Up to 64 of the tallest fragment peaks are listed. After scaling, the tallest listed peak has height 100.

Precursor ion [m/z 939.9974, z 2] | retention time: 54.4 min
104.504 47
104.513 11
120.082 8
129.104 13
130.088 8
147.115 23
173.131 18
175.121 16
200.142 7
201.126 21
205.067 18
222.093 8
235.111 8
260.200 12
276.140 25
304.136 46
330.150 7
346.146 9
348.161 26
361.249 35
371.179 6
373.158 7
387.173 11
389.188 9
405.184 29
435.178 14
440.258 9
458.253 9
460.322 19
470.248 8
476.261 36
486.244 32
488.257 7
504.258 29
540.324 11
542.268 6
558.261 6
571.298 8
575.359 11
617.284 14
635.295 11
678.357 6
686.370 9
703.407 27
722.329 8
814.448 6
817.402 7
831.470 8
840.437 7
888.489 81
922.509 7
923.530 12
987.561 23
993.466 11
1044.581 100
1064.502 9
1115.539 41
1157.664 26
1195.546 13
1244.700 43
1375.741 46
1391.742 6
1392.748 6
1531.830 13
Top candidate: SIM(ox)GVMSLGVGQGADVTIK, firm, 99%
Chemical formula: C79H139N21O27S2 | Error: +11.3 ppm | Intensity explained: 71% | Bond coverage: 15 of 18
Marked peaks: y1 +K (147.115) | y2 +I (260.200) | y3 +T (361.249) | y4 +V (460.322) | y7 +GAD (703.407) | y8 +Q (831.470) | y9 +G (888.489) | y10 +V (987.561) | y11 +G (1044.581) | y12 +L (1157.664) | y13 +S (1244.700) | y14 +M (1375.741) | y16 +GV (1531.830) | b2 +SI (201.126) | b3 +M(ox) (348.161) | b4 +G (405.184) | b5 +V (504.258) | b6 +M (635.295) | b7 +S (722.329) | y1-H2O (129.104) | y1-NH3 (130.088) | y8-NH3 (814.448) | b3-H2O (330.150) | b4-H2O (387.173) | b5-CH4SO (440.258) | b5-H2O (486.244) | b6-CH4SO (571.298) | b6-H2O (617.284) | b8-H2O (817.402) | a2 (173.131) | a5 (476.261) | internal M(ox)G (205.067) | internal M(ox)GV (304.136) | internal MSLG (389.188) | internal M(ox)GVM (435.178)

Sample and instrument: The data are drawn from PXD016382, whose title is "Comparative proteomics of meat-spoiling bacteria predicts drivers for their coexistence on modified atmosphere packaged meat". Proteins were digested with trypsin. Recorded with HCD fragmentation (instrument: Q Exactive HF-X).